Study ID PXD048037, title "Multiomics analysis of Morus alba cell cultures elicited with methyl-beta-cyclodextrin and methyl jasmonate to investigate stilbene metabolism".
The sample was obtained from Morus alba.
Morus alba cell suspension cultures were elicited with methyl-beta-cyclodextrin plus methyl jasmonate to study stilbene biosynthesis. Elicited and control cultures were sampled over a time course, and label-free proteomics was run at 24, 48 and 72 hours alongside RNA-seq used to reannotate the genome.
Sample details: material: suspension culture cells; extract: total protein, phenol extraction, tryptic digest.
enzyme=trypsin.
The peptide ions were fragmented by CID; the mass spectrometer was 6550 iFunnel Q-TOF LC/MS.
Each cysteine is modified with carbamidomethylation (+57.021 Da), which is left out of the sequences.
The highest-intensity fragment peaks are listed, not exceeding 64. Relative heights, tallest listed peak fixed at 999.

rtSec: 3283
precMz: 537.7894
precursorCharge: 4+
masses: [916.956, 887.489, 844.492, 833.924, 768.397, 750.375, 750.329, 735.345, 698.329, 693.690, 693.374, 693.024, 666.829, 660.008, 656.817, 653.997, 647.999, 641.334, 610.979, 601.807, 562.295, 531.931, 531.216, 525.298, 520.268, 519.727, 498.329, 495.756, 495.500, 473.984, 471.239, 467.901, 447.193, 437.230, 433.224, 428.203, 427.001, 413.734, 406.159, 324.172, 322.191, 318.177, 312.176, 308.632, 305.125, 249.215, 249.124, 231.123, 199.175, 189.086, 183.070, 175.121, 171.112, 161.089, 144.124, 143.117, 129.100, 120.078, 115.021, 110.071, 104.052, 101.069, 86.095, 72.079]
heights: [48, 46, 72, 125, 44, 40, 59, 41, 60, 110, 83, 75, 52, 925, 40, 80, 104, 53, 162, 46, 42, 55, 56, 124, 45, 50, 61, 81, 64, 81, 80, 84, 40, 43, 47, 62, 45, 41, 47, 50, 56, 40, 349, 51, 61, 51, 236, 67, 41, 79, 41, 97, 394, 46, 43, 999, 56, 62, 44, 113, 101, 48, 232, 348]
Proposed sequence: AVFEELKETPHVVELDHR - high, 85% / something else - very low, 15%
Elemental formula: C96H150N26O30 | Theoretical neutral mass: 2147.1011 Da | Precursor error: +12.7 ppm | Share of listed intensity explained: 57% | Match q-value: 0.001 | Protein: Glutaredoxin domain-containing protein (L484_024302, W9QHE7) | Position in protein: 62-79 | Precursor neutral mass: 2147.128 Da
Matched peaks: y1 175.121; y2 312.176; y6 768.397; y10^2 601.807; y15^3 610.979; y16^3 660.008; y17^3 693.024; b2 171.112; b3 318.177; b11^2 641.334; y6-H2O 750.375; a2 143.117; FEE internal 406.159; PHVVE internal 562.295; immonium V 72.079; immonium L/I 86.095; immonium H 110.071; immonium F 120.078